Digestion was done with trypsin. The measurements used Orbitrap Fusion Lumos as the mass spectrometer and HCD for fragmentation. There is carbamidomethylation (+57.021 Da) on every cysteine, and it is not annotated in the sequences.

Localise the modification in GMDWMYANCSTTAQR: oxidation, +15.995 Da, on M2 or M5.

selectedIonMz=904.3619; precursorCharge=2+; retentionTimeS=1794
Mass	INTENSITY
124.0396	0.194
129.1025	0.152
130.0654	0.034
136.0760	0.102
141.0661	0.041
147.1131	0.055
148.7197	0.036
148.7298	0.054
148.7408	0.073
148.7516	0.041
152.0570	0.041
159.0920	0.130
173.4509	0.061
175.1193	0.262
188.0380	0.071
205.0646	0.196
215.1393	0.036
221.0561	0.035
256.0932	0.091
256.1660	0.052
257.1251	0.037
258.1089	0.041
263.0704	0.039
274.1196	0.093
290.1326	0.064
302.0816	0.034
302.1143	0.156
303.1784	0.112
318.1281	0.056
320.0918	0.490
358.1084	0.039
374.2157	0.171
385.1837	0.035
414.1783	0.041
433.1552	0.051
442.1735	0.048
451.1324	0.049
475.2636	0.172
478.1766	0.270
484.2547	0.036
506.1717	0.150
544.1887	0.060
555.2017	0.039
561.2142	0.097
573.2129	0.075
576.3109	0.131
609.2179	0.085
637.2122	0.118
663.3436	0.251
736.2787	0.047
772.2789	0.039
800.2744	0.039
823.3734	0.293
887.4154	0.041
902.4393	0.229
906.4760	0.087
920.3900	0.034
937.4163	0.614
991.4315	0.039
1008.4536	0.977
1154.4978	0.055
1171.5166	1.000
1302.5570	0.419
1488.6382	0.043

It is on M2, making the peptide GM[Oxidation]DWMYANCSTTAQR. A fit to b2+ at 205.0646, b3+ at 320.0918 and y11+ at 1302.5570 is obtained with M2 and not with M5.

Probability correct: 99%
Assignments:
136.0760	imm(Y)
141.0661	b2-CH4SO+
159.0920	imm(W)
175.1193	y1+
205.0646	b2+
256.0932	b3-CH4SO+
263.0704	internal M[Oxidation]D
274.1196	internal DW-CO
290.1326	internal STT
302.0816	b3-H2O+
302.1143	internal DW
303.1784	y2+
318.1281	internal WM
320.0918	b3+
374.2157	y3+
433.1552	internal DWM
442.1735	b4-CH4SO+
475.2636	y4+
478.1766	a4+
506.1717	b4+
573.2129	b5-CH4SO+
576.3109	y5+
609.2179	a5+
637.2122	b5+
663.3436	y6+
736.2787	b6-CH4SO+
772.2789	a6+
800.2744	b6+
823.3734	y7+
920.3900	y8-NH3+
937.4163	y8+
991.4315	y9-NH3+
1008.4536	y9+
1154.4978	y10-NH3+
1171.5166	y10+
1302.5570	y11+
1488.6382	y12+